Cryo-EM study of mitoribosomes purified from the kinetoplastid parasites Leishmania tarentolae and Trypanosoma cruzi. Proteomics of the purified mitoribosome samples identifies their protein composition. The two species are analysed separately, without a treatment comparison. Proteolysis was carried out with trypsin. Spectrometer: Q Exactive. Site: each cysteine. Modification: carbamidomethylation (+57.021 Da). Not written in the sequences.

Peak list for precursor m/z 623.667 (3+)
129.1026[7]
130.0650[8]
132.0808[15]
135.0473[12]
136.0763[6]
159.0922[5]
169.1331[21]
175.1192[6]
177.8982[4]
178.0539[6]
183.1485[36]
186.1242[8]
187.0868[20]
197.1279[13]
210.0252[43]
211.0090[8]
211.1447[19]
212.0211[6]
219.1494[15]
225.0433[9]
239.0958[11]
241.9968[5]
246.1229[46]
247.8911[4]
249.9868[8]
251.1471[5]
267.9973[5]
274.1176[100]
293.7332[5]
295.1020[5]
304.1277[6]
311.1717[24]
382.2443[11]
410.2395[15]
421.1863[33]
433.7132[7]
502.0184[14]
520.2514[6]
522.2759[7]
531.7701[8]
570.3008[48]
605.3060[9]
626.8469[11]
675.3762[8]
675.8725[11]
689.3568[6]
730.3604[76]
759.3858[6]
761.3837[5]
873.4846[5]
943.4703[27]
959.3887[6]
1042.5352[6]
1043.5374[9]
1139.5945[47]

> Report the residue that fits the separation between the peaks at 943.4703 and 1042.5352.
Difference 99.0649, in line with valine (V) (residue mass 99.0684).

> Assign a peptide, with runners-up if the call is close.
SWFVPLPVNVPFHSSR
Estimated confidence: very strong
Close rivals: -

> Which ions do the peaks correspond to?
y1 (175.1192), y6 (730.3604), y8 (943.4703), y9 (1042.5352), y10 (1139.5945), y10^2 (570.3008), y11^2 (626.8469), y12^2 (675.3762), b2 (274.1176), b3 (421.1863), b4 (520.2514), a2 (246.1229), internal VP-CO (169.1331), internal PL-CO (183.1485), internal VP (197.1279), internal PL (211.1447), internal PVN (311.1717), internal PVNV (410.2395), immonium W (159.0922), y12^2 M+1 (675.8725)

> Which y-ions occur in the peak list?
y1, y6, y8, y9, y10, y11 and y12.

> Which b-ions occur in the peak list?
b2, b3 and b4.

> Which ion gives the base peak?
It is b2 at m/z 274.1176: the first 2 residues (SW), charge 1+.

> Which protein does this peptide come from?
[acyl-carrier-protein] S-malonyltransferase (ECC02_001358, A0A7J6YFR4, Trypanosoma cruzi), residues 344 to 359; the same sequence is also encoded elsewhere (other genes: 3).